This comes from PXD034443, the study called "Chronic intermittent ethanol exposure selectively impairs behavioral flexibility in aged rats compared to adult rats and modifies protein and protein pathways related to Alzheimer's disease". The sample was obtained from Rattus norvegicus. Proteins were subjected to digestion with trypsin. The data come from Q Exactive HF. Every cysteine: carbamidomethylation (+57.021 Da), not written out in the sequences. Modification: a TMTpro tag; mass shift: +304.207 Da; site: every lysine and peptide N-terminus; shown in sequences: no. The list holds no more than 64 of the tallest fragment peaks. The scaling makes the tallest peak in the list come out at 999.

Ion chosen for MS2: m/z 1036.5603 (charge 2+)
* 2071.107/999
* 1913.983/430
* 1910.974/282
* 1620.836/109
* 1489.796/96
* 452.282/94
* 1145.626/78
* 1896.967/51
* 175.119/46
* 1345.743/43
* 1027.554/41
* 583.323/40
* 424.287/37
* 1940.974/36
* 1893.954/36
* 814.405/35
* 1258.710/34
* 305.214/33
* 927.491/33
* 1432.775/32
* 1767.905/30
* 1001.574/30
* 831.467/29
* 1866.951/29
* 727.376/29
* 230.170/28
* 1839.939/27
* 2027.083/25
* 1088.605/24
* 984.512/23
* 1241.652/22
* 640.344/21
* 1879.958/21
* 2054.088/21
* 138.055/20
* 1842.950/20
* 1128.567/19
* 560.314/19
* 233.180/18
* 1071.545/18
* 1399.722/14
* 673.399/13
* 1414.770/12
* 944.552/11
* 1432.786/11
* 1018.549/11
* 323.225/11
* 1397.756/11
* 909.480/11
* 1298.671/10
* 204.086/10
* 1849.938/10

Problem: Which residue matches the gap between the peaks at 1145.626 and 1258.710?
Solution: A difference of 113.084 is observed; it matches leucine or isoleucine (L/I), residue mass 113.084.

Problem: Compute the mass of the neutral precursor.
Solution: The m/z less the proton mass (1.00728), all multiplied by 2, is 2071.106 Da.

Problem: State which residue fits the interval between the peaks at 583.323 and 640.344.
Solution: The gap equals 57.021 and corresponds to glycine (G), which has a residue mass of 57.021.

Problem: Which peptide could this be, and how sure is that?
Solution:
1. FMGSSLGSGLGTLGNTIR - 0.99

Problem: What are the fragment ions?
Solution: y1 175.119, whole tag 305.214, a1 424.287, b1 452.282, y5 560.314, b2 583.323, b3 640.344, y6 673.399, b4 727.376, b5 814.405, y8 831.467, b6-H2O 909.480, b6 927.491, y9 944.552, b7 984.512, y10 1001.574, prec-H2O(2+) 1027.554, b8 1071.545, y11 1088.605, b9 1128.567, y12 1145.626, b10 1241.652, y13 1258.710, b11 1298.671, y14 1345.743, b12 1399.722, y15-H2O 1414.770, y15 1432.775, y16 1489.796, y17 1620.836, b16-NH3 1767.905

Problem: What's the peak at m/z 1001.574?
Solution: The m/z 1001.574 peak is y10, meaning the last 10 residues (GLGTLGNTIR), charge 1+.